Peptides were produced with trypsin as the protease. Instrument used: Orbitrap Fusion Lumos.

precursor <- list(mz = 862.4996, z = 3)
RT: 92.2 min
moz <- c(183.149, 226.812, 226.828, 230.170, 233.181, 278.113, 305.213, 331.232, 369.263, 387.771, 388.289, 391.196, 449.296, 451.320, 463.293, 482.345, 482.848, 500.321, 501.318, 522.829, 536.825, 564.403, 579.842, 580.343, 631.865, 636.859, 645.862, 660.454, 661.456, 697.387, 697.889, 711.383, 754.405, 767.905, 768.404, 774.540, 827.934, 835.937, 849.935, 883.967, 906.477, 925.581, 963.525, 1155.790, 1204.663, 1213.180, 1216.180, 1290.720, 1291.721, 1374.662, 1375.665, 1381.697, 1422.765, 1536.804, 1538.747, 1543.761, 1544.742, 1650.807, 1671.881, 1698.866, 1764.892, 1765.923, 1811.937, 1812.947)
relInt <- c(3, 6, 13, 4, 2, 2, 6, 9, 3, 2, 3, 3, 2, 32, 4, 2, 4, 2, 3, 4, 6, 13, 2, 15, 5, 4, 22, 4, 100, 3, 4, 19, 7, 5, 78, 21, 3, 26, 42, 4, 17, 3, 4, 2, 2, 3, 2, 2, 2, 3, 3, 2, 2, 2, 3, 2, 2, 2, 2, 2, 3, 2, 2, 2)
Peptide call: (+304.21)-K(+304.21)GMFSMMNYLLPLK(+304.21), 0.99
PTMs: a TMTpro tag on the N-terminus, a TMTpro tag on K1 and a TMTpro tag on K14
Elemental formula: C101[13C]21H200N20[15N]6O27S3
Matched intensity: 73%
Backbone bonds with an ion: 12 of 13
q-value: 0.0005
Order not shown by the fragments: G2-M3
Labelled peaks:
int(NY)	278.113
tag ion	305.213
y_3++	331.232
b_1++	369.263
y_4++	387.771
int(NYL)	391.196
y_1	451.320
b_3++	463.293
b_4++	536.825
y_2	564.403
b_5++	580.343
b_6-H2O++	636.859
b_6++	645.862
y_3	661.456
b_7++	711.383
b_8++	768.404
y_4	774.540
b_9++	849.935
b_10++	906.477
b_3	925.581
b_6	1290.720
b_6 13C	1291.721
b_9	1698.866
b_10	1811.937
b_10 13C	1812.947